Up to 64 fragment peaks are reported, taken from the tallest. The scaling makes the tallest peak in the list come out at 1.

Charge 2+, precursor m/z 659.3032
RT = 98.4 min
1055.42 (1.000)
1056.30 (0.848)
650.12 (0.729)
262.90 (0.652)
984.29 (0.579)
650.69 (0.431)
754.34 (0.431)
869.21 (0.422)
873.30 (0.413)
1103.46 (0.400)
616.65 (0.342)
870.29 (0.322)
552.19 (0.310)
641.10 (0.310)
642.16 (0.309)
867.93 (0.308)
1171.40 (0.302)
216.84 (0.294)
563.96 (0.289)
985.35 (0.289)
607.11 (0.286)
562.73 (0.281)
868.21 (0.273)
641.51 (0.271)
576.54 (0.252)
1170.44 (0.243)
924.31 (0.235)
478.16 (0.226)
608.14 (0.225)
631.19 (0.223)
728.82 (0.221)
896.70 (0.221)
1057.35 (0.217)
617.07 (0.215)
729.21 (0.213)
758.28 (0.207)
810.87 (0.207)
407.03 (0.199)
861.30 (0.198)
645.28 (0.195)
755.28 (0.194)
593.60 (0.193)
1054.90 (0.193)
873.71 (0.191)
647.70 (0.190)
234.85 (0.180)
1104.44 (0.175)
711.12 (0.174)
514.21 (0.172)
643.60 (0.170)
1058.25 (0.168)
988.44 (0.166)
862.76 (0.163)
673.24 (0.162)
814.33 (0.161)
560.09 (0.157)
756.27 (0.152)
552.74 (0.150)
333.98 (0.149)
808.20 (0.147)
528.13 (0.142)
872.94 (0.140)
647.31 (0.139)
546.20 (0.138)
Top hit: FDADDFEAFLK (confidence 99%)
Monoisotopic mass: 1316.5925 Da
Explained intensity: 42%
Bonds covered: 9 of 10
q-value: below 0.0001
Observed mass: 1316.592 Da
Residues the ladder does not order: F9-L10
Ions assigned:
m/z 234.85: a2
m/z 262.90: b2
m/z 333.98: b3
m/z 407.03: y3
m/z 478.16: y4
m/z 528.13: y9++
m/z 563.96: b5
m/z 607.11: y5
m/z 650.12: prec-H2O++
m/z 711.12: b6
m/z 754.34: y6
m/z 755.28: y6 13C
m/z 869.21: y7
m/z 984.29: y8
m/z 985.35: y8 13C
m/z 1055.42: y9
m/z 1056.30: y9 13C
m/z 1170.44: y10
m/z 1171.40: b10

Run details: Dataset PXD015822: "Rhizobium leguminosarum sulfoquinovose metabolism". This one is from Rhizobium cf. leguminosarum. The sample: material: whole cell lysate; treatment: sulfoquinovose. The digestion used trypsin. The measurements used LTQ Orbitrap Elite as the mass spectrometer and CID for fragmentation. Low-resolution MS/MS; allow 0.5 m/z on fragment masses.